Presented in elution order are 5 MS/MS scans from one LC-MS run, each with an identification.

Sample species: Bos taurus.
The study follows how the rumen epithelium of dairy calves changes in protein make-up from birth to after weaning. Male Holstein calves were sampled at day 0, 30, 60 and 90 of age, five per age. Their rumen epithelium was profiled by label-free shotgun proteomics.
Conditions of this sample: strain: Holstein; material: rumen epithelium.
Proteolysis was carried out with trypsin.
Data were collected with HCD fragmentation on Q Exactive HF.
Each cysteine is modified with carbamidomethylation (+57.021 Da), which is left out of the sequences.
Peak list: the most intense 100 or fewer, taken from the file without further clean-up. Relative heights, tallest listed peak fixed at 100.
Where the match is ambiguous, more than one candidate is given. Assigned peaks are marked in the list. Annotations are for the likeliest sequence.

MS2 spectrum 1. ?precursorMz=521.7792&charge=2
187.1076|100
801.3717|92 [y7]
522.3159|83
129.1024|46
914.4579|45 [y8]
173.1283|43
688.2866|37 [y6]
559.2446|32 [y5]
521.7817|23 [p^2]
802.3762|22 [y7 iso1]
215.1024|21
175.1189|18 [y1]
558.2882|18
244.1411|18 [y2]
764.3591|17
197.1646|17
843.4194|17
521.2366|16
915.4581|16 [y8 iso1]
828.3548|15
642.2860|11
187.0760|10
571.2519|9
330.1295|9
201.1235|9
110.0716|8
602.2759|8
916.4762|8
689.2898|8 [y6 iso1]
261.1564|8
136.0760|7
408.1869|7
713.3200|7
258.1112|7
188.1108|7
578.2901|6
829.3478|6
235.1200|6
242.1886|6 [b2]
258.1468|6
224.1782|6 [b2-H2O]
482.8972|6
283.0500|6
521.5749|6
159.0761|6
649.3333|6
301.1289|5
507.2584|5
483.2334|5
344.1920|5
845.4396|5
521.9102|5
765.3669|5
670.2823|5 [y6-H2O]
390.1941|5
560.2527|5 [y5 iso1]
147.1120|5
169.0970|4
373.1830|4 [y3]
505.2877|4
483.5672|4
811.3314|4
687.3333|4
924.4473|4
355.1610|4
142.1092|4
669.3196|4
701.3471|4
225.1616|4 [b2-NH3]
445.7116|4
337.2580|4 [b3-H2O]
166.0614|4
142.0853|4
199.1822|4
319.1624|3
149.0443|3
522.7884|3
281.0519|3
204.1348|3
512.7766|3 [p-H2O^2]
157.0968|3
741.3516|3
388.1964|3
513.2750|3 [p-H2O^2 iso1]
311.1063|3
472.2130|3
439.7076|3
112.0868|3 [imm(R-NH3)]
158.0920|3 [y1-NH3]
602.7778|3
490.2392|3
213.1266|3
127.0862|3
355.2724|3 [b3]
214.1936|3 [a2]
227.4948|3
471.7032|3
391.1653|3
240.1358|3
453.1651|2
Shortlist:
1) KLLEGEES[-18.0106]R (prob. 0.90)
Monoisotopic mass: 1041.5455 Da | Precursor error: -1.6 ppm | Share of listed intensity explained: 33% | Cleavages seen: 7 of 8 | Neutral mass: 1041.544 Da

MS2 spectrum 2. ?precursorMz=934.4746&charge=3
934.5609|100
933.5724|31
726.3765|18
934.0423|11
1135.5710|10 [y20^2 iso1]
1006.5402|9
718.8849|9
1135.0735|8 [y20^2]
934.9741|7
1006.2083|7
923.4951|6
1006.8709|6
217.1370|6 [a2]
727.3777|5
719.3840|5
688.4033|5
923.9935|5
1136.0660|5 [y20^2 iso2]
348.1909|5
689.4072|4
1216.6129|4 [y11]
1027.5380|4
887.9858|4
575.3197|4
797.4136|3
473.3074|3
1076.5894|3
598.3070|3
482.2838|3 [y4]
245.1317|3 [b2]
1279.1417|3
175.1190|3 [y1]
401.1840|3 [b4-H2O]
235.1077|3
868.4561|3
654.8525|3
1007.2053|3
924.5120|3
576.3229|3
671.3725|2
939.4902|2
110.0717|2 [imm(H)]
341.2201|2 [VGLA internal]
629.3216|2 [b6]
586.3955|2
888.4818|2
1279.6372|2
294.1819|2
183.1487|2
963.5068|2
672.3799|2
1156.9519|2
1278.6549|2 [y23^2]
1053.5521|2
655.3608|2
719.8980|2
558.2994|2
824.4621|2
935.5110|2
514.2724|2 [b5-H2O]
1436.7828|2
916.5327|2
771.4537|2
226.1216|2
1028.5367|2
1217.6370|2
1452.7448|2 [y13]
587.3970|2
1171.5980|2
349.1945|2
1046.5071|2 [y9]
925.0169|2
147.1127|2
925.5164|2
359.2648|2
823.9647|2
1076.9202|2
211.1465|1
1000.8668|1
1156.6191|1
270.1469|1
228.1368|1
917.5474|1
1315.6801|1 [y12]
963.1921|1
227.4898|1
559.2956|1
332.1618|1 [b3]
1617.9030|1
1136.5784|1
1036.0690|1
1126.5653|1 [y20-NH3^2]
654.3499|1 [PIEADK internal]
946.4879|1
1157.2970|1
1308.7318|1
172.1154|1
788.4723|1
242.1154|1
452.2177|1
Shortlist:
1) MISSLPIEADKYHVGLAQYSDGLHR as its M+1 isotope (prob. 0.90)
Monoisotopic mass: 2799.4014 Da | Share of listed intensity explained: 15% | Cleavages seen: 10 of 24 | Neutral mass: 2800.402 Da (M+1 peak)

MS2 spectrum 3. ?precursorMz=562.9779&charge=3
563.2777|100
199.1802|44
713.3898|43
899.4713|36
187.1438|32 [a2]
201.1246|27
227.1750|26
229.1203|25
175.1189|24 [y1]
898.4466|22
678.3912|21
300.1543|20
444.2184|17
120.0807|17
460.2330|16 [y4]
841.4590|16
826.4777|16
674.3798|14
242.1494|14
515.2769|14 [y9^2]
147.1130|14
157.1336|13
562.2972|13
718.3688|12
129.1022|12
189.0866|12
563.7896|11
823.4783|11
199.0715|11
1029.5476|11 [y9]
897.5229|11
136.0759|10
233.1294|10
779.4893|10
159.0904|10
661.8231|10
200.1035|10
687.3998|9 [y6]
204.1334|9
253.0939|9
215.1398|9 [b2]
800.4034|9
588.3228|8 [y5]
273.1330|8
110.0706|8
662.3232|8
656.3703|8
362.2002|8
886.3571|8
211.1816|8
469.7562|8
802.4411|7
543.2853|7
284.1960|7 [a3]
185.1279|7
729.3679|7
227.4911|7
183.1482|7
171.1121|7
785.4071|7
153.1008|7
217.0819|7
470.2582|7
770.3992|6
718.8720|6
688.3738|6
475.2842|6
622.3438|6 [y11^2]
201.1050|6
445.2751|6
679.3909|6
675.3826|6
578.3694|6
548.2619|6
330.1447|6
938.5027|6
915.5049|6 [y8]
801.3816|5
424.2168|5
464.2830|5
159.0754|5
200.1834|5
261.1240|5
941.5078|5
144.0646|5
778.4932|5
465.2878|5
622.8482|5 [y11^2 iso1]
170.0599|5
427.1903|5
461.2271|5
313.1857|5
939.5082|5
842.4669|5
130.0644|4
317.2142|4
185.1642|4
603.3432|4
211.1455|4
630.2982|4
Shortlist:
1) TIPMTINDIVKPGMR as its M+1 isotope (prob. 0.90)
Monoisotopic mass: 1684.9004 Da | Share of listed intensity explained: 13% | Cleavages seen: 8 of 14 | Neutral mass: 1685.912 Da (M+1 peak)

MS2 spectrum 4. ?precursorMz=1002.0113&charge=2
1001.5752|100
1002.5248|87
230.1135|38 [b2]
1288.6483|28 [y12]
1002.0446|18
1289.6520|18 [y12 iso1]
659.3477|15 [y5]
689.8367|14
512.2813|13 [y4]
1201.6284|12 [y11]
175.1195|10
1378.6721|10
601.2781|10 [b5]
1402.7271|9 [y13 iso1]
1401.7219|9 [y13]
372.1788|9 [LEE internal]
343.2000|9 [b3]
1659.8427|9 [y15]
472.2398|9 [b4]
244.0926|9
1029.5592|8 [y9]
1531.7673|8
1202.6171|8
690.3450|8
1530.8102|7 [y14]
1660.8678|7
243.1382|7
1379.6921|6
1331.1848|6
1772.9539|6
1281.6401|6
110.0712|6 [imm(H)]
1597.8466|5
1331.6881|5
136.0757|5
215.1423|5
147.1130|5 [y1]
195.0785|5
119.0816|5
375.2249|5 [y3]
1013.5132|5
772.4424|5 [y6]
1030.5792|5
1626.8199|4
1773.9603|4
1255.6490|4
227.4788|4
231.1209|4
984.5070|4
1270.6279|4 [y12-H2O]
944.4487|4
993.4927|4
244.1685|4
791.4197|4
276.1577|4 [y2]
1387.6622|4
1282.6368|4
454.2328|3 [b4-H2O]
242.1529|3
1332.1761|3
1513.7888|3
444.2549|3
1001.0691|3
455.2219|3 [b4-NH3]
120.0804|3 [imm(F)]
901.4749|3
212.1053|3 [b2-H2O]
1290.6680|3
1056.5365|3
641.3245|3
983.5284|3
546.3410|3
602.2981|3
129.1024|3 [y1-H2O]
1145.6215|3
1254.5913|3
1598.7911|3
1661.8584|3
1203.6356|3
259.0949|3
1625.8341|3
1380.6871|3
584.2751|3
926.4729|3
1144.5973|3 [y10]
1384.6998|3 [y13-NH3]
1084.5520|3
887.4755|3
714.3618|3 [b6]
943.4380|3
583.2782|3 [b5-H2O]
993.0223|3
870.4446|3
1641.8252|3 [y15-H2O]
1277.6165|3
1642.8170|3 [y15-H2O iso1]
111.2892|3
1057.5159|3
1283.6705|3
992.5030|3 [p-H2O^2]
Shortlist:
1) TQLEEISGDGSLIFHVEK as its M+1 isotope (prob. 0.99)
Monoisotopic mass: 2001.0055 Da | Share of listed intensity explained: 35% | Cleavages seen: 14 of 17 | Neutral mass: 2002.008 Da (M+1 peak)

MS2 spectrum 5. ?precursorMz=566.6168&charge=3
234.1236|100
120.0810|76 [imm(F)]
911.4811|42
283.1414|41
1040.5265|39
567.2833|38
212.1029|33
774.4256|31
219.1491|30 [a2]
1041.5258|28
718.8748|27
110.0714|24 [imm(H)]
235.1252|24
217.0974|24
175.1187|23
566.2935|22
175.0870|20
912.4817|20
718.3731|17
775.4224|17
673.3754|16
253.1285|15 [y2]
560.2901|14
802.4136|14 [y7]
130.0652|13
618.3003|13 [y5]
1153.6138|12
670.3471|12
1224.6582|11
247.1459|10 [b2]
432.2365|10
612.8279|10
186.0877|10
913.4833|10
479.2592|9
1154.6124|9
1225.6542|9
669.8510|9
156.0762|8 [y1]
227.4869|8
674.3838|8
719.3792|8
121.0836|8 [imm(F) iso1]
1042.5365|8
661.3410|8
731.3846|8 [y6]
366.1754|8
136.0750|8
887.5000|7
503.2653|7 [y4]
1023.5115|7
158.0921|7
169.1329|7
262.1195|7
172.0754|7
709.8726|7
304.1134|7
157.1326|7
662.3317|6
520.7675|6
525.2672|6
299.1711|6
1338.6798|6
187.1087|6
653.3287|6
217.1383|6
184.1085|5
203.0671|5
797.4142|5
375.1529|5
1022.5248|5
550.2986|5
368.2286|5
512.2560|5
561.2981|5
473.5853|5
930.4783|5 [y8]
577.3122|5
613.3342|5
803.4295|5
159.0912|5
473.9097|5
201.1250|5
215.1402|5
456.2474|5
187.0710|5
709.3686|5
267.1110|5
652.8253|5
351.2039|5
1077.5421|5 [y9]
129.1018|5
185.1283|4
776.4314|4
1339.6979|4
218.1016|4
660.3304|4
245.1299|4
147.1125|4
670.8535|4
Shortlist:
1) VFTSDAFQALDLHPH (prob. 0.95)
Monoisotopic mass: 1696.8209 Da | Precursor error: +4.5 ppm | Share of listed intensity explained: 18% | Cleavages seen: 9 of 14 | Neutral mass: 1696.829 Da | Specificity: one end was not made by the enzyme